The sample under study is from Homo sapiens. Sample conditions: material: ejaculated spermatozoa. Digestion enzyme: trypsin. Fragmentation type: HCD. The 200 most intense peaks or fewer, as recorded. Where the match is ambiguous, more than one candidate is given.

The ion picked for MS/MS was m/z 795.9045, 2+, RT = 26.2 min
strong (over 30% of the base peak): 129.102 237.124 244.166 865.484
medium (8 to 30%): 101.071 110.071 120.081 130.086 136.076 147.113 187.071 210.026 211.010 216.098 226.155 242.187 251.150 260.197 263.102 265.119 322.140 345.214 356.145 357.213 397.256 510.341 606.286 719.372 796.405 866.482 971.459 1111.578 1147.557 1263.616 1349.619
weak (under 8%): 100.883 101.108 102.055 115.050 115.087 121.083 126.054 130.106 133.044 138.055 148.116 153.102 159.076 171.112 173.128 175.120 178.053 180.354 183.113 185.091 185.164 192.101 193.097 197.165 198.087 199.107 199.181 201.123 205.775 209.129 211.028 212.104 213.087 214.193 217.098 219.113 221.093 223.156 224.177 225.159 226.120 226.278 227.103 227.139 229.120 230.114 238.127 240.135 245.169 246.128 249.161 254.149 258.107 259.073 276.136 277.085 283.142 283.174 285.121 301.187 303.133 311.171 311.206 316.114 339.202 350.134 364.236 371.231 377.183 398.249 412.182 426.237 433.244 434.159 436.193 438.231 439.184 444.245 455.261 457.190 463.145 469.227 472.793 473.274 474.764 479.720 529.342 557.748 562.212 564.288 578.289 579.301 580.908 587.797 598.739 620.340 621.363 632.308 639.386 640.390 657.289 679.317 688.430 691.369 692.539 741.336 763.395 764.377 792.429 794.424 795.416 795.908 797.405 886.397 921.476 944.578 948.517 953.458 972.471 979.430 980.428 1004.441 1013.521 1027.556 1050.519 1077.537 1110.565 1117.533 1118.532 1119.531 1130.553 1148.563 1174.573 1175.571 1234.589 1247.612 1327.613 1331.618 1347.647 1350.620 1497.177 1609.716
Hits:
- KLN[+0.9840]SPEETAFQTPK (0.99)
Modifications: deamidation on N3; Calculated monoisotopic mass: 1589.7937 Da; Precursor mass error: +0.5 ppm; Share of listed intensity explained: 38%; Backbone bonds with an ion: 12 of 13; From protein: Nucleoporin NDC1 (NDC1, Q9BTX1); Protein positions: 403-416; Species: Homo sapiens; Order not fixed by the main ion series: K1-L2
Ions assigned:
147.113	y1
244.166	y2
345.214	y3
473.274	y4
620.340	y5
691.369	y6
792.429	y7
921.476	y8
1050.519	y9
1147.557	y10
1234.589	y11
1349.619	y12
242.187	b2
357.213	b3
444.245	b4
971.459	b9
1118.532	b10
1347.647	b12
129.102	y1-H2O
130.086	y1-NH3
226.155	y2-H2O
227.139	y2-NH3
455.261	y4-H2O
1331.618	y12-H2O
224.177	b2-H2O
225.159	b2-NH3
339.202	b3-H2O
426.237	b4-H2O
953.458	b9-H2O
101.108	a1
214.193	a2
795.908	parent++
356.145	int. PEE
377.183	int. FQT
457.190	int. PEET
101.071	Imm-Q
102.055	Imm-E
120.081	Imm-F
121.083	Imm-F 13C
130.106	y1-H2O 13C
148.116	y1 13C
245.169	y2 13C
972.471	b9 13C
1119.531	b10 13C
1148.563	y10 13C
1350.620	y12 13C